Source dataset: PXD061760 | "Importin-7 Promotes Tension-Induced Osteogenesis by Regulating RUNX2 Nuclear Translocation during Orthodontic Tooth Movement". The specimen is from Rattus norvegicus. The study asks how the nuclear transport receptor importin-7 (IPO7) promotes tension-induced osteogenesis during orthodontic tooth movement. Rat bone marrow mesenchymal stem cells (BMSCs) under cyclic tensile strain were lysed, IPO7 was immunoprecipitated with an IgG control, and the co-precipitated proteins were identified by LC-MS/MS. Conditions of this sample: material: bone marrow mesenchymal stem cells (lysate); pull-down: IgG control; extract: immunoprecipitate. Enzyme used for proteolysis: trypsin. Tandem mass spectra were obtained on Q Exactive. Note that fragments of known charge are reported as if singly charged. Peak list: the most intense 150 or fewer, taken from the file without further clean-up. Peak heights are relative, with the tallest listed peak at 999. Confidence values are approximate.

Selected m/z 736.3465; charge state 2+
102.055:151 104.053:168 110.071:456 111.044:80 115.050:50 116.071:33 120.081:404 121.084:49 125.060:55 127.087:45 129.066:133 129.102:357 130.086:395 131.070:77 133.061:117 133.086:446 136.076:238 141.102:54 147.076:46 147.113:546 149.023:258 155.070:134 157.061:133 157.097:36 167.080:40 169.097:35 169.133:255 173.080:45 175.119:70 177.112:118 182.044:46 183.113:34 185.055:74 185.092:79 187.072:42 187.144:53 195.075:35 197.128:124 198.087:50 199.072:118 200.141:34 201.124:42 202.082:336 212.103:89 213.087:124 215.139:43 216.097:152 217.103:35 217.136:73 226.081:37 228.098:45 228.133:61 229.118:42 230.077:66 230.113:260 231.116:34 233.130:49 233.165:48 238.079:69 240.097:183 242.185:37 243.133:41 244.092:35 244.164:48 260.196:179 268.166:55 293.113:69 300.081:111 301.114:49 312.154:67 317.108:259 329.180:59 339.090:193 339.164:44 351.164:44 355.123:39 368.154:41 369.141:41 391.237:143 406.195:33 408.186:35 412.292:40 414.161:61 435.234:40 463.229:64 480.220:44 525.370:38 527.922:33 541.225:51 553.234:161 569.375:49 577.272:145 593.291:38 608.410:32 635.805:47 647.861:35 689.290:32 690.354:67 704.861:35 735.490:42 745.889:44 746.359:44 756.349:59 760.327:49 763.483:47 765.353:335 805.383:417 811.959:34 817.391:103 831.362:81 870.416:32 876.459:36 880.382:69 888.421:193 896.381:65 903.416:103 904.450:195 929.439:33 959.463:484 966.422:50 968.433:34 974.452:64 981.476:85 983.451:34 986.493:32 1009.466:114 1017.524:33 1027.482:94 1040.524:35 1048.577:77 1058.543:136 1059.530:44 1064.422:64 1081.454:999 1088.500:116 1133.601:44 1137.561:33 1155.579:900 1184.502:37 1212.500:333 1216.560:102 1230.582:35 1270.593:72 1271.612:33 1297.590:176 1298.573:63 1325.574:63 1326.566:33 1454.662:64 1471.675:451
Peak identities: 147.113 y1 +K, 260.196 y2 +L, 391.237 y3 +M, 746.359 y6 +FAD(na), 817.391 y7 +A, 888.421 y8 +A, 959.463 y9 +A, 1058.543 y10 +V, 1155.579 y11 +P, 1270.593 y12 +D, 635.805 y12++, 202.082 b2 +SN, 317.108 b3 +D, 414.161 b4 +P, 1081.454 b11, 1212.500 b12 +M, 1325.574 b13 +L, 129.102 y1-H2O, 130.086 y1-NH3, 242.185 y2-H2O, 870.416 y8-H2O, 1040.524 y10-H2O, 1137.561 y11-H2O, 185.055 b2-NH3, 300.081 b3-NH3, 1064.422 b11-NH3, 1184.502 a12, 1297.590 a13, 1471.675 parent, 169.133 int PV-CO, 185.092 int DP-CO, 197.128 int PV, 213.087 int DP, 230.077 int ND, 268.166 int PVA, 312.154 int DPV, 104.053 M immonium, 120.081 F immonium, 121.084 F immonium 13C
Candidates:
1. SNDPVAAAFADMLK + a sodium ion in place of a proton (+21.982 Da) (site open): probable, 90%
From protein: Tropomodulin 3 (Tmod3, F7F0R0)
Residues: 239-252
Species: Rattus norvegicus